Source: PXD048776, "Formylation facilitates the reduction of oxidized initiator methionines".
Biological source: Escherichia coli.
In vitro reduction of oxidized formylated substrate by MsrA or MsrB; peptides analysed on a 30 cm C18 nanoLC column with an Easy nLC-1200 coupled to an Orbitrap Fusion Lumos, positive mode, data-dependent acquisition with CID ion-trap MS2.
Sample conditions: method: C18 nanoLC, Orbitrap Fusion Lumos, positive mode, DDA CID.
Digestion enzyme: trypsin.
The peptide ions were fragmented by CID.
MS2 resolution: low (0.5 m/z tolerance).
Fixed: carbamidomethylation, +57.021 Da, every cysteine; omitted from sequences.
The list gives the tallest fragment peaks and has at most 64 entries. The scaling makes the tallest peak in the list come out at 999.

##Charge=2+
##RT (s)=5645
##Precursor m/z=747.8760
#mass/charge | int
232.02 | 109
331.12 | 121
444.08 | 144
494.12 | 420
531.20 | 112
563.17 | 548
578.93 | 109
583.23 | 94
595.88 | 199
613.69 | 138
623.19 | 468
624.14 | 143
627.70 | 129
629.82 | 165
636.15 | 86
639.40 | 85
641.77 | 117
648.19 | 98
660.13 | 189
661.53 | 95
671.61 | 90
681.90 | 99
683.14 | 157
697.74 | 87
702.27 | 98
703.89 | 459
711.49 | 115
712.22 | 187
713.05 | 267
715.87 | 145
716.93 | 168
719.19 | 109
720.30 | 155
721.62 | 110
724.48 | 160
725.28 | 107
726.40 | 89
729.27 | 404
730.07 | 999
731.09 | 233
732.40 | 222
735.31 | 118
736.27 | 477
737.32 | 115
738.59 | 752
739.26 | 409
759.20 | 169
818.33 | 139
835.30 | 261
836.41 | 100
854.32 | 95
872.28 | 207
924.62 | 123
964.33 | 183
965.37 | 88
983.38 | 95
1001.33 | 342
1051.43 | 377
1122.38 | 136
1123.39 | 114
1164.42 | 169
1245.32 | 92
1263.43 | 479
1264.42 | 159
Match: GDSLASEVIEYVGR, probability 99%
Modified residues: none | Error: +0.8 ppm | Share of listed intensity explained: 47% | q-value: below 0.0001 | Species: Escherichia coli | Residues whose order the peaks leave open: G1-L4, G13-R14
Explained peaks:
232.02,y2
331.12,y3
444.08,b5
494.12,y4
531.20,b6
623.19,y5
624.14,y5 isotope
660.13,b7
719.19,y6-NH3 or y13++
736.27,y6
737.32,y6 isotope
738.59,precursor-H2O++
759.20,b8
818.33,y7-NH3
835.30,y7
836.41,y7 isotope
854.32,b9-H2O
872.28,b9
964.33,y8
965.37,y8 isotope
983.38,b10-H2O
1001.33,b10
1051.43,y9
1122.38,y10
1123.39,y10 isotope
1164.42,b11
1263.43,b12
1264.42,b12 isotope